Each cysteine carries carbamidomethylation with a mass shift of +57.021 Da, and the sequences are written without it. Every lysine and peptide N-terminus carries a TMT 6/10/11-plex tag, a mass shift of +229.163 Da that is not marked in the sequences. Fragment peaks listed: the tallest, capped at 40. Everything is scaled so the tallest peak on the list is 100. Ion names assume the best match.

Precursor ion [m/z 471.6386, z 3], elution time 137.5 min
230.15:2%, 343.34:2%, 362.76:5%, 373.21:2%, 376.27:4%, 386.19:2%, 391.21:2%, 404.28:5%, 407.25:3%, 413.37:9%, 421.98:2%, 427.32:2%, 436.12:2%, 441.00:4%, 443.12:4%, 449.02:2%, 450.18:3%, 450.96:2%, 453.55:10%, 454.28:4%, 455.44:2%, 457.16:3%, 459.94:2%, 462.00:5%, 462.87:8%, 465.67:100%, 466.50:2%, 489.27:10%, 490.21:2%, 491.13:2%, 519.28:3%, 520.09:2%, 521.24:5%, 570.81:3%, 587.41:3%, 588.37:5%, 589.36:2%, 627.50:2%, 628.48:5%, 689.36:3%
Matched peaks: {"376.27": "y1", "489.27": "y2", "588.37": "y3", "689.36": "y4", "343.34": "b1", "587.41": "b3", "362.76": "b4^2", "413.37": "b5^2", "462.87": "b6^2", "519.28": "b7^2", "453.55": "b6-H2O^2", "465.67": "p-H2O^3", "490.21": "y2 M+1", "589.36": "y3 M+1"}
Interpretation: LLMHTVLK (confidence 0.98)
Mods: only the fixed ones; Molecular formula: C60[13C]8H119N13[15N]2O14S; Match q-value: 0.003; Source protein: Fatty acid synthase (Fasn, P12785); Peptide ends: one end was not made by the enzyme

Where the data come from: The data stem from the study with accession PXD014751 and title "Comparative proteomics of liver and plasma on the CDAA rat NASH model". Organism: Rattus norvegicus. The protease used was trypsin. Instrument and fragmentation method: Orbitrap Fusion Lumos, CID. Fragments were measured at unit resolution, so match them within 0.5 m/z.